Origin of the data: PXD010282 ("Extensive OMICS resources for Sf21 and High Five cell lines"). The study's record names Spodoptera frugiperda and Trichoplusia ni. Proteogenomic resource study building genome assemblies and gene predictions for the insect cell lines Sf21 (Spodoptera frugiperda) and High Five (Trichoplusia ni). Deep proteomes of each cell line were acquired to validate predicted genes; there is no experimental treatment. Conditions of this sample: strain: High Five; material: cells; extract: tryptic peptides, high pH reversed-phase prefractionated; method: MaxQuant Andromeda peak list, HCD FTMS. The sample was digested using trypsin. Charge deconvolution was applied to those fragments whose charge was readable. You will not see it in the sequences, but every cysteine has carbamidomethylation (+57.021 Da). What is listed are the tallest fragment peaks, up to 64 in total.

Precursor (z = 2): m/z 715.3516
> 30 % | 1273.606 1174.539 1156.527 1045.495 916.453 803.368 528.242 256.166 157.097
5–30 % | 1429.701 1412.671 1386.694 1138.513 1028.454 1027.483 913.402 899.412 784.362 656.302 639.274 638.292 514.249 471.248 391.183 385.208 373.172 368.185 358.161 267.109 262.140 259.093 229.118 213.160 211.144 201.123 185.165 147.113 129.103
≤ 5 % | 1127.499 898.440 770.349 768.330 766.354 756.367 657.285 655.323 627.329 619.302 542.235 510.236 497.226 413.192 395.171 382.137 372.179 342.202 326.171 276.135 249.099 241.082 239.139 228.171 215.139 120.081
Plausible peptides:
- (+43.01)-LVEEIFQHEDK (good)
PTMs: carbamylation on the N-terminus
Calculated monoisotopic mass: 1428.6885 Da
Matched intensity: 84%
Bond coverage: 10 of 10
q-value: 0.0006
Order taken from the database: none
Fragment annotation:
1174.539 y9
803.368 y6
1045.495 y8
916.453 y7
157.097 b1
1273.606 y10
528.242 y4
1156.527 y9-H2O
256.166 b2
129.103 a1
514.249 b4
385.208 b3
358.161 int. VEE
259.093 int. EE
229.118 int. VE
639.274 y5-NH3
656.302 y5
1429.701 precursor
262.140 y2
471.248 int. VEEI
638.292 y5-H2O
391.183 y3
1027.483 y8-H2O
373.172 y3-H2O
267.109 int. HE
201.123 int. VE-CO
147.113 y1
627.329 b5
542.235 int. FQHE
382.137 int. HED
510.236 y4-H2O
228.171 a2
241.082 int. EE-H2O
413.192 int. FQH
372.179 int. EEI
249.099 int. HE-H2O
120.081 immonium F
898.440 y7-H2O
276.135 int. FQ